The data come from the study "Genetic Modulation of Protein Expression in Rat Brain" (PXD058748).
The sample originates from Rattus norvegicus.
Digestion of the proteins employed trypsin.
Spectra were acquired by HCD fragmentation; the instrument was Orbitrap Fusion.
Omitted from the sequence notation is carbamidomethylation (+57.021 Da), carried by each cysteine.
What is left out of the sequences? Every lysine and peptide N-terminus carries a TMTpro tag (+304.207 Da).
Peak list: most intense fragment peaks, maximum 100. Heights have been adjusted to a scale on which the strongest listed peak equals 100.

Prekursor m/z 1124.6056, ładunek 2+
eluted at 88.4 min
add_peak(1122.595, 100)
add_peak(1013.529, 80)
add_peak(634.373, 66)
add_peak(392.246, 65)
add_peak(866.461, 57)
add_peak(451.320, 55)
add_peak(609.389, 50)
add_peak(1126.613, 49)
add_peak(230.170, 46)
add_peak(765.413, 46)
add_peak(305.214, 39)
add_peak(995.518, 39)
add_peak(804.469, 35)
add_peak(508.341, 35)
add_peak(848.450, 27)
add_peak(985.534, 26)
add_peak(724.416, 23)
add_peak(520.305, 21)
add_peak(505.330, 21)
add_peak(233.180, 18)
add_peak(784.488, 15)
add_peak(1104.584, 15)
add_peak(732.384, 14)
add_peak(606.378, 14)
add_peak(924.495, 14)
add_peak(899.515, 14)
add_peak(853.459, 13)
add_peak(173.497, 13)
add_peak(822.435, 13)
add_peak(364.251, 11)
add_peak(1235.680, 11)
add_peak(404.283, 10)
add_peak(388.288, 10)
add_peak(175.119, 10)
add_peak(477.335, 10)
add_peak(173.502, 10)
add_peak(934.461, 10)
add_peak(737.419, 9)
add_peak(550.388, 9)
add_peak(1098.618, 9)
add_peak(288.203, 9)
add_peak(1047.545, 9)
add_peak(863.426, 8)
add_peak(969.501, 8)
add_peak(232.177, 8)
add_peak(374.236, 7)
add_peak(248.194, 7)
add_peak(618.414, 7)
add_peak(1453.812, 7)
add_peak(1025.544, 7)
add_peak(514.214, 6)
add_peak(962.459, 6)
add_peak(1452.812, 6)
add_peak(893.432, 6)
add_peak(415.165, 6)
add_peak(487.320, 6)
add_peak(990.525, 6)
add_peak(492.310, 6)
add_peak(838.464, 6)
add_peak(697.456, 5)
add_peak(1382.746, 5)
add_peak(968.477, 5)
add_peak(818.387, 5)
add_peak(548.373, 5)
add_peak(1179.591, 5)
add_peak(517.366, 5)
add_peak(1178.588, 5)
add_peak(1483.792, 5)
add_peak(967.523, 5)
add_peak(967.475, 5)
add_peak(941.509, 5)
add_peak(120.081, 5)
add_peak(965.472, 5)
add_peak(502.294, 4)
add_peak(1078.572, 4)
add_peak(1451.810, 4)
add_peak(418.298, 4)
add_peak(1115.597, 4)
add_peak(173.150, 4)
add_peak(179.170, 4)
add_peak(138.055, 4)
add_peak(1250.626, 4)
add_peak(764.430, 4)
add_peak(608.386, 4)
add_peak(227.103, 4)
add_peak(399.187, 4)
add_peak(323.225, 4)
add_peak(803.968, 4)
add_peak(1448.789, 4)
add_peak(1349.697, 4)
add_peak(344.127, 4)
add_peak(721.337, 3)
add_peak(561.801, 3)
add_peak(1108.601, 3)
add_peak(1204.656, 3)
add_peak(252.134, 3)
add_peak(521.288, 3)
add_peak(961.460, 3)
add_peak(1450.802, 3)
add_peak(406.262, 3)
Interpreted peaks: [(120.081, "immonium F"), (305.214, "whole tag"), (364.251, "a1"), (392.246, "b1"), (399.187, "internal PTAE"), (451.320, "y1"), (477.335, "a2"), (487.320, "b2-H2O"), (505.330, "b2"), (508.341, "y2"), (514.214, "internal PTAED"), (561.801, "y8++"), (606.378, "a3"), (609.389, "y3"), (634.373, "b3"), (724.416, "y4"), (737.419, "a4"), (765.413, "b4"), (838.464, "a5"), (848.450, "b5-H2O"), (853.459, "y5"), (866.461, "b5"), (924.495, "y6"), (985.534, "a6"), (995.518, "b6-H2O"), (1013.529, "b6"), (1025.544, "y7"), (1098.618, "a7"), (1104.584, "y8-H2O"), (1108.601, "b7-H2O"), (1115.597, "prec-H2O++"), (1122.595, "y8"), (1126.613, "b7"), (1235.680, "y9"), (1382.746, "y10"), (1483.792, "y11")]
Hits:
- SLEMTFIPTAEDTGK (99%)
Error: +0.6 ppm
Matched intensity: 66%
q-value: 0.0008
Protein: Vascular cell adhesion protein 1 (Vcam1, P29534)
Species: Rattus norvegicus
Precursor neutral mass: 2247.197 Da